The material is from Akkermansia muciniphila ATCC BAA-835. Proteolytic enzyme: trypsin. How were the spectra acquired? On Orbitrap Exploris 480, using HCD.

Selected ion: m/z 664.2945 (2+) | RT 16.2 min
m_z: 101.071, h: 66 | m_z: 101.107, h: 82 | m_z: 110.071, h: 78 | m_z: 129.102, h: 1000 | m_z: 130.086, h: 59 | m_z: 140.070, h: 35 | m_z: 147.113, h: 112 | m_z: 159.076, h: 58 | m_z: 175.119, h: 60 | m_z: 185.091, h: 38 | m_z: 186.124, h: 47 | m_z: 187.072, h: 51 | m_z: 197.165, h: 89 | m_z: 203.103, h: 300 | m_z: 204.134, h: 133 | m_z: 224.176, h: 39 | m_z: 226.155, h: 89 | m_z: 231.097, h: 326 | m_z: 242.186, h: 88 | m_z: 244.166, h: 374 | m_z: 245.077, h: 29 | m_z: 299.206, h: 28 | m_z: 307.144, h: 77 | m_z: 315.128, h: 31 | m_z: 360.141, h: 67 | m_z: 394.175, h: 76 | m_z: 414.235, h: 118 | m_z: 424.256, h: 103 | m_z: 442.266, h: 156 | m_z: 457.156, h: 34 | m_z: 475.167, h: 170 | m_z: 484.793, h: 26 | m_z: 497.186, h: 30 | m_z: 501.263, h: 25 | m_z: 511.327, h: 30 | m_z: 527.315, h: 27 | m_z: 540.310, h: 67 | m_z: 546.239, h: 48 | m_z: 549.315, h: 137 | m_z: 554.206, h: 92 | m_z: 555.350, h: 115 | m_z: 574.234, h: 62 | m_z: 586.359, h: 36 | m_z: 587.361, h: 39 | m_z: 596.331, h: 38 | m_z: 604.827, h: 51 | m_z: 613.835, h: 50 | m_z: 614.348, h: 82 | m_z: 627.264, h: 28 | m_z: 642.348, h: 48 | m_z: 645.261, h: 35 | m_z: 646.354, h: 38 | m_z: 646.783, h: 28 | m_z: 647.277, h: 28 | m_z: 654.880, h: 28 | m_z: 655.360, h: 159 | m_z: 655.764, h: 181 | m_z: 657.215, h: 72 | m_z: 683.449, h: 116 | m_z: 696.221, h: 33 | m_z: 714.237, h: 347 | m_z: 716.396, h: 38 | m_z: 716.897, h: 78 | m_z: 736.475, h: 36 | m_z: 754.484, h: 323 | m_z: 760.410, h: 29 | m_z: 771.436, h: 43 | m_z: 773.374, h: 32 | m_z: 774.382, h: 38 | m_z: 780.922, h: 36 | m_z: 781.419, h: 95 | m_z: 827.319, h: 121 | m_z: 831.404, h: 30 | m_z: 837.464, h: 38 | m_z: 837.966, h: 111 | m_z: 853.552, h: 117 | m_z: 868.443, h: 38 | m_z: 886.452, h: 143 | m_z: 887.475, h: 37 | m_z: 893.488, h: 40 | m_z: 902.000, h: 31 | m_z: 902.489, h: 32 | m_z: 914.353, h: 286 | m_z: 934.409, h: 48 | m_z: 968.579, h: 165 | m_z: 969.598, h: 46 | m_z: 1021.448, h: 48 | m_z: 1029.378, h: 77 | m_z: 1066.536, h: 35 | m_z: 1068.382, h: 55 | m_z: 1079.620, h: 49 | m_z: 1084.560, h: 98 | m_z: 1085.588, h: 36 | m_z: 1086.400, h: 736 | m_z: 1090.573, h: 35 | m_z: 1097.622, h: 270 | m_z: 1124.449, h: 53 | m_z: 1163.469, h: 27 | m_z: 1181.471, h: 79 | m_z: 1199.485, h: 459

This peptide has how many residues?
Number of residues: 14.

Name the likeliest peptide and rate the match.
KLGDSLGCGCSCGK (99%)

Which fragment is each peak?
y1 147.113 | y2 204.134 | y3 307.144 | y4 394.175 | y5 497.186 | y6 554.206 | y7 657.215 | y8 714.237 | y9 827.319 | y10 914.353 | y11 1029.378 | y12 1086.400 | y13 1199.485 | b2 242.186 | b3 299.206 | b4 414.235 | b5 501.263 | b6 614.348 | b8 774.382 | b9 831.404 | b10 934.409 | b11 1021.448 | b12 1124.449 | b13 1181.471 | y1-18 129.102 | y1-17 130.086 | y2-18 186.124 | y8-18 696.221 | y12-18 1068.382 | b2-18 224.176 | b13-18 1163.469 | a1 101.107 | a6 586.359
Apparently also in the isolation window: TEEDVAKLPTPK [z=2] - b2 231.097 | y2 244.166 | b3 360.141 | y4 442.266 | b4 475.167 | y5 555.350 | b5 574.234 | y6 683.449 | y7 754.484 | y8 853.552 | b8 886.452 | y9 968.579 | y10 1097.622